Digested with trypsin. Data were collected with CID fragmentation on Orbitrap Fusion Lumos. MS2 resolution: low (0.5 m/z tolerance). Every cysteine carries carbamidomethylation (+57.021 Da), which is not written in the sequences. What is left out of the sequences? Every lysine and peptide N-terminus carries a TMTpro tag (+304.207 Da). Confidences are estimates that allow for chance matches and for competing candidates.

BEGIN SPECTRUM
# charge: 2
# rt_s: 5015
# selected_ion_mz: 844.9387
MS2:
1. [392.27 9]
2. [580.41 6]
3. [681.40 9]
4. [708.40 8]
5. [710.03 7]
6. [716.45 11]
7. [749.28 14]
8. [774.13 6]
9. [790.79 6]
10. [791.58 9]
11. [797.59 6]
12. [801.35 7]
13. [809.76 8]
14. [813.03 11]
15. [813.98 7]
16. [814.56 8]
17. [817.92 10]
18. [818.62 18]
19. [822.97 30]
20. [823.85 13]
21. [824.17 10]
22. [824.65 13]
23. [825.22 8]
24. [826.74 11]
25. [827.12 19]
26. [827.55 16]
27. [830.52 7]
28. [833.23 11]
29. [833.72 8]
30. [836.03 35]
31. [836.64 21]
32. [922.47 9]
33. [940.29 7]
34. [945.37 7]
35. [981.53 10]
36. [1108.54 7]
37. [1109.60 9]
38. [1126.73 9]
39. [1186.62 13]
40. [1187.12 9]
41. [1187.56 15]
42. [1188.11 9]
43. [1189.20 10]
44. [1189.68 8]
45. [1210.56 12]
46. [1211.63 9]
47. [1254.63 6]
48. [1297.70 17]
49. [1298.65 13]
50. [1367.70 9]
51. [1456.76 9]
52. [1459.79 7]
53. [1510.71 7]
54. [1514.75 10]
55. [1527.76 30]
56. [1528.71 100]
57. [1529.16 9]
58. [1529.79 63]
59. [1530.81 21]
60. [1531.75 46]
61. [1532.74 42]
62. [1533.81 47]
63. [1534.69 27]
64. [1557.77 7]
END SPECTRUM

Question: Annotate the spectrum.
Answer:
  749.28 y6+
  981.53 y8+ +MT
  1109.60 y9+ +Q
  1210.56 y10+ +T
  1297.70 y11+ +S
  392.27 b1+ +S
  580.41 b3+ +ST
  708.40 b4+ +Q
  940.29 b6+ +MT
  1126.73 b7+ +W
  1254.63 b9+ +GA
  1367.70 b10+ +L
  1514.75 b11+ +F
  922.47 b6-H2O+
  1108.54 b7-H2O+
  836.03 precursor-H2O++
  1211.63 y10+ isotope
  1298.65 y11+ isotope

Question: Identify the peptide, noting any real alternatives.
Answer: SSTQMTWGALFR (near certain)

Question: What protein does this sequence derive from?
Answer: Exportin-5 (XPO5, Q9HAV4), residues 369 to 380.